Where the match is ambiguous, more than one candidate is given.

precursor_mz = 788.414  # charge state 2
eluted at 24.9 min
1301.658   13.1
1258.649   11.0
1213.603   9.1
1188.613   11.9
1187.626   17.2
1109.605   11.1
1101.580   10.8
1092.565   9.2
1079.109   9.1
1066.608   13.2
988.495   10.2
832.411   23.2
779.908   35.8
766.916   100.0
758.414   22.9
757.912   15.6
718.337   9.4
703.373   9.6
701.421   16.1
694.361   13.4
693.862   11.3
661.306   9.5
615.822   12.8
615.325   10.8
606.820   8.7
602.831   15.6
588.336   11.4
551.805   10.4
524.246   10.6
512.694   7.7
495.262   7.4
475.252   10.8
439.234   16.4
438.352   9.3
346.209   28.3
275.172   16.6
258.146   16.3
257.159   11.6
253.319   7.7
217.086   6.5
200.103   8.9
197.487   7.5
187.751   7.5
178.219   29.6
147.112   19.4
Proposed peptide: ITDHGHGR[+0.9840]LLEAQK 0.90
Monoisotopic mass: 1574.8165 Da
Bonds covered: 9 of 13
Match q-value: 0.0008
Protein: Retinal guanylyl cyclase 1 (GUCY2D, Q02846)
Location: 682-695
Observed mass: 1574.813 Da
Stretches of unproven order: I1-H4, G7-R8
Ion assignments: 779.91: prec-NH3^2+ | 346.21: y3 | 147.11: y1 | 275.17: y2 | 258.15: y2-NH3 | 701.42: y6 | 1301.66: b12 | 615.82: b11^2+ | 257.16: y2-H2O | 588.34: y5 | 1109.61: y10 | 475.25: y4 | 615.33: y11-NH3^2+ | 1101.58: b10 | 524.25: b5 | 988.50: b9 | 661.31: b6 | 1213.60: b11-NH3 | 200.10: internal-AQ

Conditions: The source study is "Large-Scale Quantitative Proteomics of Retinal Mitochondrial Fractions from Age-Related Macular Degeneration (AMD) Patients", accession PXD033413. Sample organism: Homo sapiens. Experimental condition: material: retinal pigment epithelium, organelle-enriched fraction; clinical group: early AMD (Minnesota Grading System stage 2). Protein cleavage by trypsin. Measured on Orbitrap Fusion Lumos.